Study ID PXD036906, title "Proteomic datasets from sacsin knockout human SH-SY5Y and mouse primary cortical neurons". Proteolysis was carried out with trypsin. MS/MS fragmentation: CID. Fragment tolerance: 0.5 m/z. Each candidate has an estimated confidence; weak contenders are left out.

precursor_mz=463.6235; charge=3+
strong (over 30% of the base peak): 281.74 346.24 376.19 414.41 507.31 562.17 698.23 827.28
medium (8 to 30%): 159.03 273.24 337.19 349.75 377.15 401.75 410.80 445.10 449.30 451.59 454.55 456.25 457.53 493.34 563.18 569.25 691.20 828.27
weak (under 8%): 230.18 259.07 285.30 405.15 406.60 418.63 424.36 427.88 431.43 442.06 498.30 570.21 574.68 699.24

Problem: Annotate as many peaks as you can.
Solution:
  159.03 immonium W
  281.74 y2++
  346.24 y3++
  349.75 b4++
  376.19 y1+
  377.15 y1+ 13C
  401.75 y4-H2O++
  405.15 b5-H2O++
  410.80 y4++
  414.41 b5++
  456.25 b2+
  457.53 prec-H2O+++
  498.30 b6-H2O++
  507.31 b6++
  562.17 y2+
  563.18 y2+ 13C
  569.25 b3+
  570.21 b3+ 13C
  691.20 y3+
  698.23 b4+
  699.24 b4+ 13C
  827.28 b5+
  828.27 b5+ 13C

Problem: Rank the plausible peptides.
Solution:
1. [+229.1629]-ILIEEWK[+229.1629]	0.99